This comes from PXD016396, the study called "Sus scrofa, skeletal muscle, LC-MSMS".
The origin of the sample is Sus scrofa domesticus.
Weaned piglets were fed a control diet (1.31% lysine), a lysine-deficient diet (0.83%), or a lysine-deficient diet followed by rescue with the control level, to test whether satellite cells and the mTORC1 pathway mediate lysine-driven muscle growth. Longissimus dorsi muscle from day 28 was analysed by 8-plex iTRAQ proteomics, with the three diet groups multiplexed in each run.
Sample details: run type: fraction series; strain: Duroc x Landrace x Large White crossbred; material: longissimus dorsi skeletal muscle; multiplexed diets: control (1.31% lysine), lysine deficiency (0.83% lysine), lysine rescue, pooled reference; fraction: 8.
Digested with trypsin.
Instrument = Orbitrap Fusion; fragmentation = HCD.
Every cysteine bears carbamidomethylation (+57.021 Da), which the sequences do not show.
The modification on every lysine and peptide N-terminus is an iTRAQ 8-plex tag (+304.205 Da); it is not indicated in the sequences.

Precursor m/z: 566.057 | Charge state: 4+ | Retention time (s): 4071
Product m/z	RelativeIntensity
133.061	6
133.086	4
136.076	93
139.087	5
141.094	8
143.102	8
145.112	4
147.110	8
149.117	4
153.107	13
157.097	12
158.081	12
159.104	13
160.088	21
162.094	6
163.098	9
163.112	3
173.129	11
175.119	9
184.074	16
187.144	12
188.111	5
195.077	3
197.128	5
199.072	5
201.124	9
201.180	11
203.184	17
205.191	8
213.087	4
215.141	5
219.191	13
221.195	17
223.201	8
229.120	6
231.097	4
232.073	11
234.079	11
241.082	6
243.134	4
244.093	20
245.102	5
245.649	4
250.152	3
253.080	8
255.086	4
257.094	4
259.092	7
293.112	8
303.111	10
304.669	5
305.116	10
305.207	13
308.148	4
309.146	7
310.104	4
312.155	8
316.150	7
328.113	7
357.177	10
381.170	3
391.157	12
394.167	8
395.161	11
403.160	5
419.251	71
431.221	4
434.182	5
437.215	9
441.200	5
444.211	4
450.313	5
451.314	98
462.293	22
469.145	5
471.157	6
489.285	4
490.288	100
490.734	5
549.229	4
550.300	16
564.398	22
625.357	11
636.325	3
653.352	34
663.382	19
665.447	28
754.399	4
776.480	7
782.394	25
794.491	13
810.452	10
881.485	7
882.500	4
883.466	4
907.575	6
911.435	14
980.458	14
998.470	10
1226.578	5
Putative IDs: {"NAYEESLDQLETLK": "near certain"}
PTMs: only the fixed ones | Formula: C85[13C]14H161N23[15N]2O34 | Matched intensity: 55%
Annotation: 451.314: y1 +K; 564.398: y2 +L; 665.447: y3 +T; 794.491: y4 +E; 907.575: y5 +L; 419.251: b1 +N; 490.288: b2 +A; 653.352: b3 +Y; 782.394: b4 +E; 911.435: b5 +E; 998.470: b6 +S; 1226.578: b8 +LD; 776.480: y4-H2O; 636.325: b3-NH3; 980.458: b6-H2O; 462.293: a2; 625.357: a3; 754.399: prec(3+); 173.129: internal SL-CO; 201.124: internal SL; 213.087: internal ET-H2O; 231.097: internal ET; 241.082: internal EE-H2O; 243.134: internal LE; 244.093: internal DQ; 259.092: internal EE; 293.112: internal YE; 316.150: internal SLD; 357.177: internal LDQ; 136.076: imm. Y